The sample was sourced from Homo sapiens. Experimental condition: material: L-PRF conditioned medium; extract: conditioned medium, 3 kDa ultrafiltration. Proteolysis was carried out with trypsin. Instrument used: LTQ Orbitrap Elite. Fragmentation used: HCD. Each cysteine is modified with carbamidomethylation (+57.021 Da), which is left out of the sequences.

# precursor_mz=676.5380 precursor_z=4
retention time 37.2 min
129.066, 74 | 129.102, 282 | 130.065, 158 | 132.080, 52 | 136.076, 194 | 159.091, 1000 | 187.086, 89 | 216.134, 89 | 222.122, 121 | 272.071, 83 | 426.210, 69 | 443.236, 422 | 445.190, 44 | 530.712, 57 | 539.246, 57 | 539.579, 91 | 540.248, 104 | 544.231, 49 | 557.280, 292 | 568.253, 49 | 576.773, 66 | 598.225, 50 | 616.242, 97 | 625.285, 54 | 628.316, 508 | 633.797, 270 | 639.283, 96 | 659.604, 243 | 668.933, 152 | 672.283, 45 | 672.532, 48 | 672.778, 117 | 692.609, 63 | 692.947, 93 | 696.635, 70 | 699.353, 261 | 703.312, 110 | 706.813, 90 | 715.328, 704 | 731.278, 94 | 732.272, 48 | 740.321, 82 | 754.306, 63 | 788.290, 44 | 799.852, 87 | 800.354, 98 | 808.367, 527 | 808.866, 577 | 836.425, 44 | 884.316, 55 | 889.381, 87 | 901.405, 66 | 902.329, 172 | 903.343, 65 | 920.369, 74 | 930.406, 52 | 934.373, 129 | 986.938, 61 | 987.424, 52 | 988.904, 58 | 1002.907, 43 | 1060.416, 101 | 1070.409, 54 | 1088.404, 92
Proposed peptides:
  (-17.03)-QCSKEDGGGWWYNRCHAANPNGR - 99%
Modified residues: cyclisation to pyroglutamate on the N-terminus | Elemental formula: C113H159N39O36S2 | Precursor error: -0.8 ppm | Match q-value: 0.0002 | From protein: Fibrinogen beta chain (FGB, P02675) | Measured neutral mass: 2702.123 Da | Order not shown by the fragments: Q1-C2, S3-E5, R14-C15, P20-R23
Assigned peaks: 136.08: Imm-Y; 159.09: Imm-W; 216.13: internal-SK; 222.12: y4++; 272.07: b2; 426.21: y4-NH3; 443.24: y4; 539.25: y13+++; 539.58: y13+++ M+1; 540.25: y5-NH3; 557.28: y5; 568.25: y10-NH3++; 576.77: y10++; 598.23: b5-H2O; 616.24: b5; 625.29: y11-NH3++; 628.32: y6; 633.80: y11++; 639.28: y16+++; 668.93: b16+++; 672.28: precursor-NH3++++; 672.53: precursor-NH3++++ M+1; 672.78: precursor-NH3++++ M+2; 692.61: b17+++; 692.95: b17+++ M+1; 696.64: y18+++; 699.35: y7; 706.81: y12-NH3++; 715.33: y12++; 731.28: b6; 754.31: b19+++; 788.29: b7; 799.85: y13-NH3++; 800.35: y13-NH3++ M+1; 808.37: y13++; 808.87: y13++ M+1; 836.43: y8; 884.32: b9-H2O; 901.41: y14++; 902.33: b9; 934.37: b15++; 986.94: y17++; 1002.91: b16++; 1060.42: a10; 1070.41: b10-H2O; 1088.40: b10